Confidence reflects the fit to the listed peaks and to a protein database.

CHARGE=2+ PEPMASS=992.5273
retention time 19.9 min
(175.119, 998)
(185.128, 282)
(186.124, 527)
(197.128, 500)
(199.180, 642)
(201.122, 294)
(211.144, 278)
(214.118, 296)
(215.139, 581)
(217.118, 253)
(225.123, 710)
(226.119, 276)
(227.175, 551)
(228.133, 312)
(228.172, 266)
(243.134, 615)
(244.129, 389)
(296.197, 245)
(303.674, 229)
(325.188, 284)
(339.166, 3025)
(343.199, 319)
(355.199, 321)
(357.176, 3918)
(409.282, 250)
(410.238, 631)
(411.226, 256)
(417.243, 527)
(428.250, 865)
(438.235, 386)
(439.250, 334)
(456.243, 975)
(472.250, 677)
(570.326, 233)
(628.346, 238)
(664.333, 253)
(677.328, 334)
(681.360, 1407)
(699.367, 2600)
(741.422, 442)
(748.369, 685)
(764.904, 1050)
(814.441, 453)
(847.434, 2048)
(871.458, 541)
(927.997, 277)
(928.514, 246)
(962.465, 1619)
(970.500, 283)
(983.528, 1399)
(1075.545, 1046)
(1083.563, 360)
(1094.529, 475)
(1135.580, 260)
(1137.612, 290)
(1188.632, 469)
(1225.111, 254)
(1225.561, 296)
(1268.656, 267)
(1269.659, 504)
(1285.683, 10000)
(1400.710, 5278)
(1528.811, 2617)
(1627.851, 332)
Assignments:
* 175.12 = y1
* 417.24 = y3
* 677.33 = y5
* 748.37 = y6
* 847.43 = y7
* 962.47 = y8
* 1075.55 = y9
* 1188.63 = y10
* 1285.68 = y11
* 1400.71 = y12
* 1528.81 = y13
* 764.90 = y13 2+
* 814.44 = y14 2+
* 871.46 = y15 2+
* 928.00 = y16 2+
* 243.13 = b2
* 357.18 = b3
* 456.24 = b4
* 699.37 = b6
* 1137.61 = b10
* 1268.66 = y11-NH3
* 225.12 = b2-H2O
* 339.17 = b3-H2O
* 438.24 = b4-H2O
* 681.36 = b6-H2O
* 215.14 = a2
* 428.25 = a4
* 983.53 = prec-H2O 2+
* 186.12 = int(NV-CO)
* 199.18 = int(LL-CO)
* 211.14 = int(PL)
* 214.12 = int(NV)
* 227.18 = int(LL)
* 228.13 = int(LN)
* 228.17 = int(VK)
* 244.13 = int(KD)
* 343.20 = int(VKD)
Possible identities:
1. ELNVKDPLLDVAMELER: secure
Formula: C86H146N22O29S | Intensity explained: 84% | Bonds covered: 14 of 16 | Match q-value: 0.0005

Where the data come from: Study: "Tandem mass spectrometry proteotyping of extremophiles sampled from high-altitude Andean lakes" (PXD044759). Recorded for this sample: organism: unclassified Chromatiaceae bacterium; strain: isolate SS13; material: cells. Protease: trypsin. Mass spectrometer used: Q Exactive HF.